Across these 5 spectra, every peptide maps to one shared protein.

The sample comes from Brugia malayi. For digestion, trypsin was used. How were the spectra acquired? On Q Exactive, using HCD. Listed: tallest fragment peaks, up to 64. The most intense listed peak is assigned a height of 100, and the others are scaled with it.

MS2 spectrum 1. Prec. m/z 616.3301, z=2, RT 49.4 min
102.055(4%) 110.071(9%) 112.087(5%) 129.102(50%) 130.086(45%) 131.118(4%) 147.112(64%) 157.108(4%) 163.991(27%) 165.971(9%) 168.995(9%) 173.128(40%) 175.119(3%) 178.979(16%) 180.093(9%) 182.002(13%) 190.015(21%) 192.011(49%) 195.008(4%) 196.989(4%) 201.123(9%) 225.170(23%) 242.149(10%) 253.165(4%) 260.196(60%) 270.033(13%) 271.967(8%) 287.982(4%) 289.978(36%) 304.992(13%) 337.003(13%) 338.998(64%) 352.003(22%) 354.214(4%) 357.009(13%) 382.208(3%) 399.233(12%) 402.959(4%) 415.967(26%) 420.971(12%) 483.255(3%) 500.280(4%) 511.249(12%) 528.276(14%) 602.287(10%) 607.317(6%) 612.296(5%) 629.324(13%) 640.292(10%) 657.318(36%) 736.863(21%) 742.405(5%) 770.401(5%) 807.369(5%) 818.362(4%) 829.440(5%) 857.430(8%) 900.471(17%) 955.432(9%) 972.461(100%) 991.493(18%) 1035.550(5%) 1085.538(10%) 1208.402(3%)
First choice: RLEEEISDLK [99%]
Ion assignments:
ion	m/z
imm. E	102.055
imm. R-NH3	112.087
y1-H2O	129.102
y1-NH3	130.086
y1	147.112
b2-NH3	253.165
y2	260.196
b3-NH3	382.208
b3	399.233
a4	500.280
b4-NH3	511.249
b4	528.276
prec-H2O^2	607.317
a5	629.324
b5-NH3	640.292
b5	657.318
a6	742.405
b6	770.401
a7	829.440
b7	857.430
b8-NH3	955.432
b8	972.461
b9	1085.538

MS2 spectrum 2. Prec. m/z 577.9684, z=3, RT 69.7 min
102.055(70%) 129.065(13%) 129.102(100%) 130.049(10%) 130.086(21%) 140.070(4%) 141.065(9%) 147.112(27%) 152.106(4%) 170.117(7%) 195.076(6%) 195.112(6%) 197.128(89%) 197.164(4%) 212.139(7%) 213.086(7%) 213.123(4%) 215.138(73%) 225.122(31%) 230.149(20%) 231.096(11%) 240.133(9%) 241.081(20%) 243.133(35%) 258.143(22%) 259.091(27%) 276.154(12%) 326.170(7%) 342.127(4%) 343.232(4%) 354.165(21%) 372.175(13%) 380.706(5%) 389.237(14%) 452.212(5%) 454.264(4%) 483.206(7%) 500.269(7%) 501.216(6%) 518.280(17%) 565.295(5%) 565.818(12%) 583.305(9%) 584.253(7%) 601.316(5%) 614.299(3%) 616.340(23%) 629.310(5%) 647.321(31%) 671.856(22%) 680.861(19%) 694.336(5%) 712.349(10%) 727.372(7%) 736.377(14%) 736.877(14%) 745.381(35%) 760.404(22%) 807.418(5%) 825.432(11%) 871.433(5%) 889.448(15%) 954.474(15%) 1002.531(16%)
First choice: ELEETKLEIEELEK [99%]
Ion assignments:
ion	m/z
a1	102.055
y1-H2O	129.102
y1-NH3	130.086
y1	147.112
internal-TK-H2O	212.139
internal-ET-H2O	213.086
a2	215.138
b2-H2O	225.122
internal-TK	230.149
internal-ET	231.096
internal-EE-H2O	241.081
b2	243.133
y2-H2O	258.143
internal-EE	259.091
y2	276.154
internal-TKL	343.232
b3-H2O	354.165
b3	372.175
y6^2	380.706
y3	389.237
b4-H2O	483.206
y4-H2O	500.269
b4	501.216
y4	518.280
y9^2	565.818
b5-H2O	584.253
y10^2	616.340
y5-H2O	629.310
y5	647.321
y11-H2O^2	671.856
y11^2	680.861
b6-H2O	712.349
y12-H2O^2	736.377
y12-H2O^2 iso1	736.877
y12^2	745.381
y6	760.404
b7-H2O	825.432
y7-H2O	871.433
y7	889.448
b8-H2O	954.474
y8	1002.531

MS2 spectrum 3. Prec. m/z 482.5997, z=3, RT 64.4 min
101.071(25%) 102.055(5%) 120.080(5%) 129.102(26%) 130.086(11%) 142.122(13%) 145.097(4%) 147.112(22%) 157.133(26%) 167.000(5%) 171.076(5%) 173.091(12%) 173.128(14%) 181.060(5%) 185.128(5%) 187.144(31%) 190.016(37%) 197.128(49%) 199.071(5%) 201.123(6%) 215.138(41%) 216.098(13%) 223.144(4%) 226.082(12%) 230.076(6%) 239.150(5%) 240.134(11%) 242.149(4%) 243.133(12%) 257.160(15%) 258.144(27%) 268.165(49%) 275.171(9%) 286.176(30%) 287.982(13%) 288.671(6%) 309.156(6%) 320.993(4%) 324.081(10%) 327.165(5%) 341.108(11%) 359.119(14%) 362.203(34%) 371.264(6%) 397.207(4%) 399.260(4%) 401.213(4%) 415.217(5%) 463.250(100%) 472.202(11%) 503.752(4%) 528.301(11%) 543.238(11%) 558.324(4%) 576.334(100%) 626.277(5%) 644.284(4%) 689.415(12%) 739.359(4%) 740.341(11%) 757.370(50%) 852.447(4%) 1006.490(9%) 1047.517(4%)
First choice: ITAIENDLITSQK [99%]
Ion assignments:
ion	m/z
imm. Q	101.071
imm. E	102.055
y1-H2O	129.102
y1-NH3	130.086
y1	147.112
internal-AI-CO	157.133
y3-NH3^2	173.091
internal-AI	185.128
a2	187.144
b2-H2O	197.128
b2	215.138
internal-SQ	216.098
internal-ND	230.076
internal-IE	243.133
y2-H2O	257.160
y2-NH3	258.144
b3-H2O	268.165
y2	275.171
b3	286.176
y5^2	288.671
internal-END-H2O	341.108
internal-END	359.119
y3	362.203
a4	371.264
b4	399.260
internal-TAIE	415.217
y4	463.250
internal-IEND	472.202
b5	528.301
y5-H2O	558.324
y5	576.334
y6	689.415
b7-H2O	739.359
b7-NH3	740.341
b7	757.370
b8-H2O	852.447

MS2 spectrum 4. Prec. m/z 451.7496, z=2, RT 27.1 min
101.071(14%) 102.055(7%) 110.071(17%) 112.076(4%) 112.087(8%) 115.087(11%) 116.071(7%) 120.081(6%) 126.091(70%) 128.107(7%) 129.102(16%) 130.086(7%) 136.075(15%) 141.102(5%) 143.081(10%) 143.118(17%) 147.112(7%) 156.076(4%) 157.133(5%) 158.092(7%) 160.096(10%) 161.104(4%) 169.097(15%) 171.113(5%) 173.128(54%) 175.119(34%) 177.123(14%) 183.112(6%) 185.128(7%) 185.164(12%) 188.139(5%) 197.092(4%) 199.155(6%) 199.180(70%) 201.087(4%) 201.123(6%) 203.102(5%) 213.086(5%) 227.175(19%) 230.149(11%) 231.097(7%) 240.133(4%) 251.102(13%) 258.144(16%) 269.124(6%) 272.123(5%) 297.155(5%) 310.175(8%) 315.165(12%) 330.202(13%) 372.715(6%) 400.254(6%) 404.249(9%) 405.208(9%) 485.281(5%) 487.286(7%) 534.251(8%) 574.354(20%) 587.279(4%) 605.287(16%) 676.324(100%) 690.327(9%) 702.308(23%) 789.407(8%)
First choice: LIAAETER [99%]
Ion assignments:
ion	m/z
imm. E	102.055
imm. R-NH3	112.087
y1-NH3	158.092
y1	175.119
a2	199.180
b2	227.175
internal-AAE	272.123
y3	405.208
y4	534.251
y5-H2O	587.279
y5	605.287
y6	676.324
y7	789.407

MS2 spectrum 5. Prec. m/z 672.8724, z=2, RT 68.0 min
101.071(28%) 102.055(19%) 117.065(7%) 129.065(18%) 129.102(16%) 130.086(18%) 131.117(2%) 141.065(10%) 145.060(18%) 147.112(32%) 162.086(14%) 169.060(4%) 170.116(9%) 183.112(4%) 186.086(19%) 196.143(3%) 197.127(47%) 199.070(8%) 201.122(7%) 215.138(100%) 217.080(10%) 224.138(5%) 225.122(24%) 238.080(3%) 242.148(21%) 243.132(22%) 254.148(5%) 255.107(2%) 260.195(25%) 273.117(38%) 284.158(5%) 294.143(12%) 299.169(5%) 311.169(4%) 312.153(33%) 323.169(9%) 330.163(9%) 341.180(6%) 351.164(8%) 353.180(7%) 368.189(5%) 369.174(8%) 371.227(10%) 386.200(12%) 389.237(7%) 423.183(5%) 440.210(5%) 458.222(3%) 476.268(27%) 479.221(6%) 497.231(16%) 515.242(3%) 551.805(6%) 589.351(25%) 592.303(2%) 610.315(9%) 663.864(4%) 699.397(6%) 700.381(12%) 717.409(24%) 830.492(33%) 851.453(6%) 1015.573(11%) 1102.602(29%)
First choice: ELSGQLQLSEIK [99%]
Ion assignments:
ion	m/z
imm. Q	101.071
a1	102.055
internal-SG-CO	117.065
y1-H2O	129.102
y1-NH3	130.086
internal-SG	145.060
y1	147.112
internal-LS-H2O	183.112
internal-GQ	186.086
internal-SE-H2O	199.070
internal-LS	201.122
a2	215.138
internal-SE	217.080
b2-H2O	225.122
internal-QL	242.148
b2	243.132
internal-SGQ-H2O	255.107
y2	260.195
internal-SGQ	273.117
internal-GQL	299.169
b3-H2O	312.153
b3	330.163
b4-H2O	369.174
y3-H2O	371.227
internal-LSGQ	386.200
y3	389.237
internal-QLSE	458.222
y4	476.268
b5-H2O	497.231
b5	515.242
y10^2	551.805
y5	589.351
b6-H2O	610.315
prec-H2O^2	663.864
y6-H2O	699.397
y6-NH3	700.381
y6	717.409
y7	830.492
b8-H2O	851.453
y9	1015.573
y10	1102.602

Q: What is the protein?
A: Major antigen (Bma-lfi-1.2, A0A4E9EQ38).